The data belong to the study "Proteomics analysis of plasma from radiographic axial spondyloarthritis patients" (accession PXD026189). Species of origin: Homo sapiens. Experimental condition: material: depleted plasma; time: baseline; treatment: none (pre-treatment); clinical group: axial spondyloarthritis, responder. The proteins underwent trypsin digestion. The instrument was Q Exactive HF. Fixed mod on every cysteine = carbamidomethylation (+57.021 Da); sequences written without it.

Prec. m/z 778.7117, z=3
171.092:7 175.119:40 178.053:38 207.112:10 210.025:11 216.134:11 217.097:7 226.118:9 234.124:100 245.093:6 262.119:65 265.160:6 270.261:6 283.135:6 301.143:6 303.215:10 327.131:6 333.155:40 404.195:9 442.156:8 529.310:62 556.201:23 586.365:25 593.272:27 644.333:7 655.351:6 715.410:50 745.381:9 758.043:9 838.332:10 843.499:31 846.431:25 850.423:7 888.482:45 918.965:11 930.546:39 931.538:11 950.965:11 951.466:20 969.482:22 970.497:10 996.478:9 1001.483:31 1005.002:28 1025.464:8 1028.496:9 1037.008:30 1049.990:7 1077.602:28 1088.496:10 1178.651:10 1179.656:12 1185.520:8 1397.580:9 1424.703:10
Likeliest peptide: NFATSNKM[Oxidation]DMTFSKQ[Deamidated]NALLR
Confidence in the match: 90%
Alternative assignments: NFATSNKMDM[Oxidation]TFSKQ[Deamidated]NALLR (10%)
Localization is not certain.
Mods: oxidation on M8 and deamidation on Q15; Protein: Apolipoprotein B-100 (APOB, P04114); Neutral mass: 2333.113 Da; Stretches of unproven order: N1-F2, S5-N6, K7-M8, N16-L19
Annotated peaks, taking the likeliest candidate:
y1 175.119
int. SK 216.134
a2 234.124
b2-NH3 245.093
b2 262.119
b3 333.155
y5 586.365
y11++ 655.351
y6 715.410
y7 843.499
y14++ 850.423
y16-CH4SO++ 918.965
y8 930.546
y16++ 950.965
y16++ M+1 951.466
y17++ 1001.483
y18-CH4SO++ 1005.002
y18-NH3++ 1028.496
y18++ 1037.008
y9 1077.602
y10 1178.651
y10 M+1 1179.656
y12 1424.703